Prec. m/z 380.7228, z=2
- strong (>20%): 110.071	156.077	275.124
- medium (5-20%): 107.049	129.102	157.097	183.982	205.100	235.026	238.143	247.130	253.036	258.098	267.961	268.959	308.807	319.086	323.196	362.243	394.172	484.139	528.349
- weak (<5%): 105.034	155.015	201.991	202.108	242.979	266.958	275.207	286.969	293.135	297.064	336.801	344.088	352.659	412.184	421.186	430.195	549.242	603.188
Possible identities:
- TMGPVKK: 0.90
Modifications: none
Theoretical neutral mass: 759.4313 Da
Mass error: -0.3 ppm
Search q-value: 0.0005
Observed mass: 759.431 Da
Fragment annotation:
275.207	y2
528.349	y5
129.102	y1-H2O
205.100	a2

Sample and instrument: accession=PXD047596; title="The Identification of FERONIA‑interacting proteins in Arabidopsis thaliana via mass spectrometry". The biological source of the sample is Arabidopsis thaliana. Enzymatic digestion was performed using trypsin. Fragmentation was carried out by HCD, with Q Exactive HF-X as the instrument.